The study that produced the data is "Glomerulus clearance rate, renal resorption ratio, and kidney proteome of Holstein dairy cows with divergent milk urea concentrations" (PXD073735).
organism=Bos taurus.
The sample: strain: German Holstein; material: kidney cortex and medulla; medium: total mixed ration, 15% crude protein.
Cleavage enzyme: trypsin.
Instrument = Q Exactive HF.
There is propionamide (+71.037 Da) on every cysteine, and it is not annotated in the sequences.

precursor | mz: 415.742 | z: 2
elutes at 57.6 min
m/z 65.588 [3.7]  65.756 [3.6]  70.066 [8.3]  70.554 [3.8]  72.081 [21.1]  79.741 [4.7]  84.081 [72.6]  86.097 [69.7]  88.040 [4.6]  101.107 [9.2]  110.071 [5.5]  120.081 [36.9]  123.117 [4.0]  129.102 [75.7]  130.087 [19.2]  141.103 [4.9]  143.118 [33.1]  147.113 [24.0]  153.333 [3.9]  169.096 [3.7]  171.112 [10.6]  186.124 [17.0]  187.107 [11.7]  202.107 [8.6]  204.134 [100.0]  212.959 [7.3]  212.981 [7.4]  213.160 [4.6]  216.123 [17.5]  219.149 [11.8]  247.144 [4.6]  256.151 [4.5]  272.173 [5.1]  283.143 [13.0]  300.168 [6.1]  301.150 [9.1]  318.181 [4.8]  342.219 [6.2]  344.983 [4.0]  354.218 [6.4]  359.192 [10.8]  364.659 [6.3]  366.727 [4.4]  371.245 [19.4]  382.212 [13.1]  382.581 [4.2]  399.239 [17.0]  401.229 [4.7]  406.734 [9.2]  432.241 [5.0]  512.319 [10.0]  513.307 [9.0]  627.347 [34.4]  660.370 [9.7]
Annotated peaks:
72.081  imm(V)
84.081  imm(K-NH3)
86.097  imm(L/I)
101.107  imm(K)
120.081  imm(F)
129.102  y1-H2O
130.087  y1-NH3
143.118  a2
147.113  y1
171.112  b2
186.124  y2-H2O
187.107  y2-NH3
204.134  y2
213.160  VI internal
219.149  FV-CO internal
247.144  FV internal
283.143  y3-H2O
300.168  b3-H2O
301.150  y3
318.181  b3
399.239  b4-H2O
406.734  parent-H2O++
512.319  b5-H2O
513.307  y5
627.347  b6
660.370  y6
Proposed sequence: GLFVID[Dehydrated]GK (55%) / RIELDGK (20%)
The evidence is split between these peptides.